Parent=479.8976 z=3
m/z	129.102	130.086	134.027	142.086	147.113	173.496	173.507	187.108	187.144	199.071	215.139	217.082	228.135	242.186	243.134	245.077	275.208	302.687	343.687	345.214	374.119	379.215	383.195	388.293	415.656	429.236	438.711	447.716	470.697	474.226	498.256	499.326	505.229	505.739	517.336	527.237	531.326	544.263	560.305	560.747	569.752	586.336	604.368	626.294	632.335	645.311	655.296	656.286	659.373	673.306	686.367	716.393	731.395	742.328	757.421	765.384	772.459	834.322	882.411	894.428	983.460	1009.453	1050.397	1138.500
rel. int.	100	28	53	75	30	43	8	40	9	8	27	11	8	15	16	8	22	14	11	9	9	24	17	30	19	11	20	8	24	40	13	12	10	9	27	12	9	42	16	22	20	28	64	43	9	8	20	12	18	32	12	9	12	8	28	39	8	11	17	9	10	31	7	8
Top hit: K[+58.0055]LEDEC[+58.0055]SELKK
Conf.: 75%
Runners-up: other (confidence 25%)
Ion assignments: 129.102 = y1-18 | 130.086 = y1-17 | 142.086 = b2-17^2 | 147.113 = y1 | 199.071 = internal-SE-18 | 215.139 = internal-LE-28 | 217.082 = internal-SE | 242.186 = internal-LK | 243.134 = internal-LE | 245.077 = internal-ED | 275.208 = y2 | 302.687 = y5^2 | 374.119 = internal-EDE | 383.195 = y6^2 | 388.293 = y3 | 429.236 = b3 | 438.711 = y7-18^2 | 447.716 = y7^2 | 474.226 = precursor-17^3 | 499.326 = y4-18 | 505.229 = y8^2 | 517.336 = y4 | 527.237 = b4-17 | 544.263 = b4 | 560.747 = y9-18^2 | 569.752 = y9^2 | 604.368 = y5 | 626.294 = y10^2 | 645.311 = a5 | 655.296 = b5-18 | 673.306 = b5 | 765.384 = y6 | 834.322 = b6 | 894.428 = y7 | 1009.453 = y8 | 1050.397 = b8 | 1138.500 = y9

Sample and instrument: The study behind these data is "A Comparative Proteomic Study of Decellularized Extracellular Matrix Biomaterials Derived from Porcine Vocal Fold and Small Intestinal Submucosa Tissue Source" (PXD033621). Sample organism: Sus scrofa. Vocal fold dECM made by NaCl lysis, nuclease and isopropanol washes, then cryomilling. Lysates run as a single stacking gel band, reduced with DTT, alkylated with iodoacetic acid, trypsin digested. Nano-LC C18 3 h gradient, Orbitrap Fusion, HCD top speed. Sample details: material: vocal fold; treatment: native (not decellularized). Cleaved with trypsin. Measurements were performed with Orbitrap Fusion as the instrument.